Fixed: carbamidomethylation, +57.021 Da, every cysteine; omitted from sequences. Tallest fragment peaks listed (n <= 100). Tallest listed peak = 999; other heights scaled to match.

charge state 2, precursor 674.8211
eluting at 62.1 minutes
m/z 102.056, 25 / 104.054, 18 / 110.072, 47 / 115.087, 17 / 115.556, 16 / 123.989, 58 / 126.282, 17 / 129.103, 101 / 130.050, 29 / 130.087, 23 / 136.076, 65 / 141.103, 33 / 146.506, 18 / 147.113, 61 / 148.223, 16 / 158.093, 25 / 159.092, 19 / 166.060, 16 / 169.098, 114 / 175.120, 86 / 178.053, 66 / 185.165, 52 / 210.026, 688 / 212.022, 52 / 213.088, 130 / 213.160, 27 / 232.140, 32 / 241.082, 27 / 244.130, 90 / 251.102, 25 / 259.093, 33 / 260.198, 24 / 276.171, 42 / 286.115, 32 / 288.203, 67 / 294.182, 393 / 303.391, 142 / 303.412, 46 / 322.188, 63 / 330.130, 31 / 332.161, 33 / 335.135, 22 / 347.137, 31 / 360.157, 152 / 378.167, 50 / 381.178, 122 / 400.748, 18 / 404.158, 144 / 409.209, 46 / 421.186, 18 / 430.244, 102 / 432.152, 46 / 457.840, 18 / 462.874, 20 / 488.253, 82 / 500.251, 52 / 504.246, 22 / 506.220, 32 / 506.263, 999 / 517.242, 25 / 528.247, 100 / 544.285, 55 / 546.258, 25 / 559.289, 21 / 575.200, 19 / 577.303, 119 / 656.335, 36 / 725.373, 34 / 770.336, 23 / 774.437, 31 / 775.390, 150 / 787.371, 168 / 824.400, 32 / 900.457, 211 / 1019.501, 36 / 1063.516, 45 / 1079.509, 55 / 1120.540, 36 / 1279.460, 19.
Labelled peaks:
102.056: imm(E)
136.076: imm(Y)
158.093: y_1-NH3
175.120: y_1
232.140: y_2
286.115: b_4
430.244: y_4
432.152: b_5-NH3
544.285: y_5
770.336: y_7-NH3
787.371: y_7
900.457: y_8
1063.516: y_9
1120.540: y_10
Candidate sequences: {"GGNGYINENPTGR": "99%"}
Elemental formula: C55H85N19O21; Calculated monoisotopic mass: 1347.6167 Da; Precursor mass error: +8.1 ppm; Matched intensity: 16%; Bonds covered: 8 of 12; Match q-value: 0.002; Protein: Isovaleryl-CoA dehydrogenase, mitochondrial (Ivd, Q9VSL9); Precursor neutral mass: 1347.628 Da; Specificity: one end was not made by the enzyme; Order not fixed by the main ion series: G1-N3, N7-E8, P10-T11

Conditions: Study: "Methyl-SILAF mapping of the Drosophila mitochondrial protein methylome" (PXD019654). In terms of species, the sample is from Drosophila melanogaster. Digested with trypsin. Peptide fragmentation: HCD.